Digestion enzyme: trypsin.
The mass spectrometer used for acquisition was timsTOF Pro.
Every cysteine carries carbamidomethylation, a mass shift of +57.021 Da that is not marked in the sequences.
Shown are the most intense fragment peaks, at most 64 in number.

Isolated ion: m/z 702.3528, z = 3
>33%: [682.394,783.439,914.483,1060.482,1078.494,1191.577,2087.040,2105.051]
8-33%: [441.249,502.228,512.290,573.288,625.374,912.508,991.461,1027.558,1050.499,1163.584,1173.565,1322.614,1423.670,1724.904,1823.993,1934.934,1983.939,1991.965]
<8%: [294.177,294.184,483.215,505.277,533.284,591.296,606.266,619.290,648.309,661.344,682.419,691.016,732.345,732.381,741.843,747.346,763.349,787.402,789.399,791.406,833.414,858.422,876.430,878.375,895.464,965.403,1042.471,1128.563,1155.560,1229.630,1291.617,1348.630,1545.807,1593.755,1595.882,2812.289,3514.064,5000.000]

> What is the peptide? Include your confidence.
IGPQHQAGSDSLMTGLAFFK
Probability correct: 99%

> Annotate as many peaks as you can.
mz,ion
294.184,y2
441.249,y3
505.277,y9-H2O++
512.290,y4
533.284,b5
625.374,y5
661.344,b6
682.394,y6
732.345,b15-NH3++
732.381,b7
783.439,y7
789.399,b8
858.422,b9-H2O
876.430,b9
914.483,y8
991.461,b10
1027.558,y9
1050.499,a11
1060.482,b11-H2O
1078.494,b11
1163.584,a12
1173.565,b12-H2O
1191.577,b12
1229.630,y11
1322.614,b13
1423.670,b14
1593.755,b16
1934.934,y18
1991.965,y19
2105.051,prec

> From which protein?
poly(A)-specific ribonuclease (EDS130_LOCUS11744, A0A814CBX8, Adineta ricciae), residues 183 to 202 (shared; other genes: 4).